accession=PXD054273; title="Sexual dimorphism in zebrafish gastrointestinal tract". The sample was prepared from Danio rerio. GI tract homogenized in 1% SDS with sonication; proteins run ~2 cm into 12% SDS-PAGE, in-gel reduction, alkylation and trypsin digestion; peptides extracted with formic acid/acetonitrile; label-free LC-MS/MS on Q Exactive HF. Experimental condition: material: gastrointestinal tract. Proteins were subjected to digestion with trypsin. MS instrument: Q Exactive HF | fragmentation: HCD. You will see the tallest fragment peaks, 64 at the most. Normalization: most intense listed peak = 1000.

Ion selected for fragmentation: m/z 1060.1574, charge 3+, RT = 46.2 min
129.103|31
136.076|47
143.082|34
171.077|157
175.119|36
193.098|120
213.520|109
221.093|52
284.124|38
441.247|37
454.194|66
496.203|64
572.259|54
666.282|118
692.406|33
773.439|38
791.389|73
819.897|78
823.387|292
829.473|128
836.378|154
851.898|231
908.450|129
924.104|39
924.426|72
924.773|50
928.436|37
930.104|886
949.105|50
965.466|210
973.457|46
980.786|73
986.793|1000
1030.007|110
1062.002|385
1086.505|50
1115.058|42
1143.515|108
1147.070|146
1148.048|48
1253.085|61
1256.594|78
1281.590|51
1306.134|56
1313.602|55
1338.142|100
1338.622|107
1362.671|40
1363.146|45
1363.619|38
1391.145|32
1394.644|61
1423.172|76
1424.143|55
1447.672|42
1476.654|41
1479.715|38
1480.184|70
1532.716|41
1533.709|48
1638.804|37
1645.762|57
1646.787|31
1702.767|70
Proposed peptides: {"GYP[+15.9949]GP[+15.9949]P[+15.9949]GPDGIP[+15.9949]GHIGP[+15.9949]P[+15.9949]GPSSM[+15.9949]DHGFLVTR": "moderate"}
Neutral mass: 3177.450 Da
Ions assigned: 986.793 y29^3, 1062.002 y20^2, 823.387 y15^2, 851.898 y16^2, 1147.070 y22^2, 908.450 y17^2, 829.473 y7, 193.098 a2, 1030.007 y20-CH4SO^2, 1338.142 y26^2, 819.897 y16-CH4SO^2, 1423.172 y28^2, 791.389 y15-CH4SO^2, 1702.767 y16, 454.194 P[+15.9949]GP[+15.9949]P[+15.9949]G internal, 496.203 P[+15.9949]P[+15.9949]GPD internal, 1394.644 y27^2, 1253.085 y24^2, 1645.762 y15, 1306.134 y26-CH4SO^2, 221.093 b2, 1281.590 y25^2, 1533.709 b16, 136.076 Imm-Y, 1115.058 y22-CH4SO^2, 1476.654 b15, 1532.716 y14, 1362.671 y12, 284.124 P[+15.9949]GP[+15.9949] internal, 1479.715 y29^2, 175.119 y1, 692.406 y6